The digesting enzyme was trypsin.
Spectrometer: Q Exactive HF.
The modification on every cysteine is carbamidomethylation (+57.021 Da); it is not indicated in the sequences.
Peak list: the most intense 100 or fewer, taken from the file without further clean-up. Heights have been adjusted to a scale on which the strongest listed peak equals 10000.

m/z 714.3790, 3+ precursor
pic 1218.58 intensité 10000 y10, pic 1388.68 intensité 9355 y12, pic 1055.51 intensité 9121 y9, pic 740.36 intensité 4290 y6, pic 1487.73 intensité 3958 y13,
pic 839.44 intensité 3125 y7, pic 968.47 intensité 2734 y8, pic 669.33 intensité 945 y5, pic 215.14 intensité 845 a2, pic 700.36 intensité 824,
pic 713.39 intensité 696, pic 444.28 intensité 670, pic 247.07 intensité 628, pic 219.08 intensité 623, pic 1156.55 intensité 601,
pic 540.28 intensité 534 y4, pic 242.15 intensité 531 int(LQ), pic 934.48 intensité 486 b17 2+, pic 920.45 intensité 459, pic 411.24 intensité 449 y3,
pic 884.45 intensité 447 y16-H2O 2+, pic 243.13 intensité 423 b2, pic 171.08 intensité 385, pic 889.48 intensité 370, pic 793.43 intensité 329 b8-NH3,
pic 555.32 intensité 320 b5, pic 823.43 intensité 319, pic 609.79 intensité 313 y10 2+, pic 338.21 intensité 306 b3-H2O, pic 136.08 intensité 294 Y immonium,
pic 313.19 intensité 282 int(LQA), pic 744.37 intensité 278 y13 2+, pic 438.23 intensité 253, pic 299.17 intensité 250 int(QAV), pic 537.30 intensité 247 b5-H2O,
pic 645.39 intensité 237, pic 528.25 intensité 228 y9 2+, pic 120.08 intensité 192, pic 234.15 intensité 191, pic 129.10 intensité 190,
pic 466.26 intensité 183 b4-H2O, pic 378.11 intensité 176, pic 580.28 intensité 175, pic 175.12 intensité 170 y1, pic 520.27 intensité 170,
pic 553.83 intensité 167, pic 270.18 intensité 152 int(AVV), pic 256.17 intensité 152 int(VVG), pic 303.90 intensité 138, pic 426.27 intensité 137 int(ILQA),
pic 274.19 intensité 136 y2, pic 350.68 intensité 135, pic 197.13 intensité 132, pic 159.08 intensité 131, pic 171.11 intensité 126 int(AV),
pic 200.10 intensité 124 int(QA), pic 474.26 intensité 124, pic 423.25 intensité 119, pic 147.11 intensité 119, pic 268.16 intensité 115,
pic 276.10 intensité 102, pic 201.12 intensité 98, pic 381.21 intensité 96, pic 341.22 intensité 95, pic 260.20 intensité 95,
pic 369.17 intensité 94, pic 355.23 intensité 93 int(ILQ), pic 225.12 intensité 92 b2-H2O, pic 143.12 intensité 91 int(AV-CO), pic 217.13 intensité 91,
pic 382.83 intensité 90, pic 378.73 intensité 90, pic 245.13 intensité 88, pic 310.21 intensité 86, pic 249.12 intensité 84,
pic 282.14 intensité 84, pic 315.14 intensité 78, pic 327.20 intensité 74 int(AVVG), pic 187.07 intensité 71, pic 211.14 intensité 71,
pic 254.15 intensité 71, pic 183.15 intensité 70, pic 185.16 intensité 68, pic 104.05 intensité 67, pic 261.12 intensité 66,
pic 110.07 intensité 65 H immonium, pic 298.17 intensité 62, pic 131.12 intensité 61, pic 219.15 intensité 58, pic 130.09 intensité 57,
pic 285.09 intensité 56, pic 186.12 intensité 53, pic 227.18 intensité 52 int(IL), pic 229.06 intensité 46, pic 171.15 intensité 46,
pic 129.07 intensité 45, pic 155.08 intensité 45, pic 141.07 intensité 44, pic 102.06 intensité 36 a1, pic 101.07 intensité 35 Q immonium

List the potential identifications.
  EILQAVVGLYSEVAEEHVR [very high, 99%]